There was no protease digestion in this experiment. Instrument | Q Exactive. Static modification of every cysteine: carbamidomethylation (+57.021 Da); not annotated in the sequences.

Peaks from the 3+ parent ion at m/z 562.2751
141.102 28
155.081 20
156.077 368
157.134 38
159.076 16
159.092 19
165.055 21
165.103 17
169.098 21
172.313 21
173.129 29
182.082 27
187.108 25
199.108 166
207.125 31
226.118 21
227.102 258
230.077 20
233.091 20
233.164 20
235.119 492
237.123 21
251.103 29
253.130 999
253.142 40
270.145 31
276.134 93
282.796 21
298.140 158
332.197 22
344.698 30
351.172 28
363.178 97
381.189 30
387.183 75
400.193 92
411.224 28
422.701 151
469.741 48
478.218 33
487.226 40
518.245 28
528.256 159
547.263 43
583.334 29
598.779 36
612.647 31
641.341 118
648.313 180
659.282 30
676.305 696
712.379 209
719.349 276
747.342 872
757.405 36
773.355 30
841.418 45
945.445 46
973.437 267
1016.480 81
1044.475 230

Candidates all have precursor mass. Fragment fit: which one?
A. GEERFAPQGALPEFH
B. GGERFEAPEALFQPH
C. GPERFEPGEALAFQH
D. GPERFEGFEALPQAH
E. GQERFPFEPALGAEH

B

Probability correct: 0.99
Interpreted peaks: 156.077 y1; 253.130 y2; 381.189 y3; 528.256 y4; 641.341 y5; 712.379 y6; 841.418 y7; 469.741 y8^2; 400.193 b4; 547.263 b5; 676.305 b6; 747.342 b7; 422.701 b8^2; 973.437 b9; 487.226 b9^2; 1044.475 b10; 235.119 y2-H2O; 363.178 y3-H2O; 659.282 b6-NH3; 478.218 b9-H2O^2; 648.313 a6; 719.349 a7; 945.445 a9; 1016.480 a10; 141.102 internal-AP-CO; 169.098 internal-AP; 199.108 internal-PE-CO; 226.118 internal-QP; 227.102 internal-PE; 276.134 internal-FQ; 298.140 internal-EAP; 332.197 internal-ALF; 411.224 internal-PEAL